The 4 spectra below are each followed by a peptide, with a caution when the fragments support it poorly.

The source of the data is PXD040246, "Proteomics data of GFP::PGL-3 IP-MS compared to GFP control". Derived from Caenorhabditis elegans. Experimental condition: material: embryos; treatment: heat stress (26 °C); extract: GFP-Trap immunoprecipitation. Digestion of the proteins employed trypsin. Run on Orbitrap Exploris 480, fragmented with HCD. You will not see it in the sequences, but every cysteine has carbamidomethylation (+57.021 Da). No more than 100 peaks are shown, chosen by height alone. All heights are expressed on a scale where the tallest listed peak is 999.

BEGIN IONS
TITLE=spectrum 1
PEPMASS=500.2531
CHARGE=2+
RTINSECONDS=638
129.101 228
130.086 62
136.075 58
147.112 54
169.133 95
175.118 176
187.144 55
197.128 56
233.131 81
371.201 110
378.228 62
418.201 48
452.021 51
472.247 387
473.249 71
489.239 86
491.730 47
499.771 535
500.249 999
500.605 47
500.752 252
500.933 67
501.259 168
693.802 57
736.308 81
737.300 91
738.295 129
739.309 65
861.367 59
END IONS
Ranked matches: no confident match
Observed mass: 998.492 Da

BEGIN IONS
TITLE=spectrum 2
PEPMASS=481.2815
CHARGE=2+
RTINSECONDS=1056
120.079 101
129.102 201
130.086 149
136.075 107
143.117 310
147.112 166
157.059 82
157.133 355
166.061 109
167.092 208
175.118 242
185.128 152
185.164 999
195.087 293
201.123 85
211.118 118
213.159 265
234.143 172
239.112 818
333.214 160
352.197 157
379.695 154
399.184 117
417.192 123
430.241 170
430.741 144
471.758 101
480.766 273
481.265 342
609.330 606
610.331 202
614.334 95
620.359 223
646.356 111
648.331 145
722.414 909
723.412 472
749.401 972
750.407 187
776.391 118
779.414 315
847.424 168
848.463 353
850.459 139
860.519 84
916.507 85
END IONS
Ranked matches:
- IVESTVVSK, fairly high, 95%
PTMs: none; Intensity explained: 32%; Bonds covered: 6 of 8; Protein match: Pyridoxal-dependent decarboxylase domain-containing protein 1 (C14H10.3, B1Q254); Organism: Caenorhabditis elegans; Observed mass: 960.548 Da
Marked peaks:
129.102 → y1-H2O+
130.086 → y1-NH3+
147.112 → y1+
185.164 → a2+
213.159 → b2+
234.143 → y2+
333.214 → y3+
620.359 → y6+
749.401 → y7+
750.407 → y7+ 13C
848.463 → y8+

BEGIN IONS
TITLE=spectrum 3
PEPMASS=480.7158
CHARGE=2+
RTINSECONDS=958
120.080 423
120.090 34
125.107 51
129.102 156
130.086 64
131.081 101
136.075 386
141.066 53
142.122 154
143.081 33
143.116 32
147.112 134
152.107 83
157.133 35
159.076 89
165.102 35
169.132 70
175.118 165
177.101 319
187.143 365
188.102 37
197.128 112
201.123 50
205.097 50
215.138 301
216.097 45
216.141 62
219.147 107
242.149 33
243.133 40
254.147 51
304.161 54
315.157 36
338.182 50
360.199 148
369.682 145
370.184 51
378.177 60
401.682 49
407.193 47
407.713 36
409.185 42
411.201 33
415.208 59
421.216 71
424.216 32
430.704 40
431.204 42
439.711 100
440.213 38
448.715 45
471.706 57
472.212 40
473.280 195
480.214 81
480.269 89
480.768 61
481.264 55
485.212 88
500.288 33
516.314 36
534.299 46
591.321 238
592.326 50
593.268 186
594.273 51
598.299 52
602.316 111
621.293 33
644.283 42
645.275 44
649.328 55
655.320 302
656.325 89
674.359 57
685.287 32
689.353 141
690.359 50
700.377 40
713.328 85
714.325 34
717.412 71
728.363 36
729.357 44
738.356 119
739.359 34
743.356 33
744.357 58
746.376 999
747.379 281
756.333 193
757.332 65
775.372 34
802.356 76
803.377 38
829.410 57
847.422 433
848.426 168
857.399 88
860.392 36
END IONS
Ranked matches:
- GTM(+15.99)GIM(+15.99)YR, medium, 75%
Observed mass: 959.417 Da
Marked peaks:
131.081 → a2+
136.075 → imm Y
141.066 → b2-H2O+
159.076 → b2+
175.118 → y1+
338.182 → y2+
369.682 → y6-CH4SO++
370.184 → y6-CH4SO++ 13C
401.682 → y6++
421.216 → y3-CH4SO+
448.715 → precursor-CH4SO++
471.706 → precursor-H2O++
472.212 → precursor-H2O++ 13C
485.212 → y3+
534.299 → y4-CH4SO+
591.321 → y5-CH4SO+
592.326 → y5-CH4SO+ 13C
598.299 → y4+
655.320 → y5+
656.325 → y5+ 13C
738.356 → y6-CH4SO+
739.359 → y6-CH4SO+ 13C
802.356 → y6+

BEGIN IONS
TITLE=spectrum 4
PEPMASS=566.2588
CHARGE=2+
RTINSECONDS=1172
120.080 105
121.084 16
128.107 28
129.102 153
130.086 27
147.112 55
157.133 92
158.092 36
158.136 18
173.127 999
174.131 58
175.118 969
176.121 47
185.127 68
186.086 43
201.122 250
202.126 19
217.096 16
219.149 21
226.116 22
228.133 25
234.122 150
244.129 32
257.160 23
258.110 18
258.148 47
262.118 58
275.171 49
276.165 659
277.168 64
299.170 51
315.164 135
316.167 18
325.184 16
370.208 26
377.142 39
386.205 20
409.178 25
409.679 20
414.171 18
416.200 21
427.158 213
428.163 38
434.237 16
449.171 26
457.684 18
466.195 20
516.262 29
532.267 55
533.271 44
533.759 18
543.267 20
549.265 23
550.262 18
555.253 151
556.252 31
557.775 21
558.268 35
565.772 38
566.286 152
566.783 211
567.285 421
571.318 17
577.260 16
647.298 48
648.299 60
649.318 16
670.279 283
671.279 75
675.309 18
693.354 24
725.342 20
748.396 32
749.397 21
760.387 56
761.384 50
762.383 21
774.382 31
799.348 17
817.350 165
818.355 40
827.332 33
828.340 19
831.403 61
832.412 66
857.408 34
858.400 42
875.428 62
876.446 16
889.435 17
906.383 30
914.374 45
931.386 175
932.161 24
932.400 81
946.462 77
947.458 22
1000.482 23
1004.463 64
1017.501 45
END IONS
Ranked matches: no reliable match
Observed mass: 1130.503 Da